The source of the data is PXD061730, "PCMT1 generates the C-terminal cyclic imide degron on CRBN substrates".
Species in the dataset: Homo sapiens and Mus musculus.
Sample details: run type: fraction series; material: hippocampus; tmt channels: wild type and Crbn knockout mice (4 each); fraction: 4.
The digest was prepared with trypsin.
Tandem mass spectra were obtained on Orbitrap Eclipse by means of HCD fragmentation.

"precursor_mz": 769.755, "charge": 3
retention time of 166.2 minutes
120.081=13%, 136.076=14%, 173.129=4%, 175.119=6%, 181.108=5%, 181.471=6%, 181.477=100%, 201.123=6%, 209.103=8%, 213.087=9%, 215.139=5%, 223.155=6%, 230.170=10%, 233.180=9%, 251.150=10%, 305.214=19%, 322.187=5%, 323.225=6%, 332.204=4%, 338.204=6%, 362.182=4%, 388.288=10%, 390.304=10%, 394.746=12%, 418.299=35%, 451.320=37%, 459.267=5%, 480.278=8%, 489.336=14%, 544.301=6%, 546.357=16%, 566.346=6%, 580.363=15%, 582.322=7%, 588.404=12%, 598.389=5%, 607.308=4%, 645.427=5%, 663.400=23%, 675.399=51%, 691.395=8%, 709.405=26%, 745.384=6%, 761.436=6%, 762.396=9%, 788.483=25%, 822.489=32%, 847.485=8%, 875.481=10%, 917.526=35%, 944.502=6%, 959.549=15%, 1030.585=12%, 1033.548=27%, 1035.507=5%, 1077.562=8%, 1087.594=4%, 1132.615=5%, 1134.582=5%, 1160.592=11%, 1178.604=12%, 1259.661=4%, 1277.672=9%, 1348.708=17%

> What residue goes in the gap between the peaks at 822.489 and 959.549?
The gap amounts to 137.060; the matching residue is histidine (H) at residue mass 137.059.

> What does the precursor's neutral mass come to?
2306.243 Da, calculated as (m/z − 1.00728) × 3.

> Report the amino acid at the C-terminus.
It is lysine (K).

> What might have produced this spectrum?
1. [TMTpro]-IQELEC[Carbamidomethyl]TVAHLEEK[TMTpro], probability 99%

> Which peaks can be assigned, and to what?
173.129 (int(TV-CO)), 181.108 (int(AH-CO)), 201.123 (int(TV)), 209.103 (int(AH)), 223.155 (int(HL-CO)), 251.150 (int(HL)), 305.214 (whole tag), 322.187 (int(AHL)), 390.304 (a1+), 418.299 (b1+), 451.320 (y1+), 480.278 (y5++), 546.357 (b2+), 580.363 (y2+), 675.399 (b3+), 691.395 (y3-H2O+), 709.405 (y3+), 788.483 (b4+), 822.489 (y4+), 917.526 (b5+), 959.549 (y5+), 1030.585 (y6+), 1077.562 (b6+), 1160.592 (b7-H2O+), 1178.604 (b7+), 1259.661 (b8-H2O+), 1277.672 (b8+), 1348.708 (b9+)

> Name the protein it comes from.
KN motif and ankyrin repeat domain-containing protein 4 (Kank4, Q6P9J5, Mus musculus), residues 387 to 400.

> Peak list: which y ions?
y1, y2, y3, y4, y5 and y6.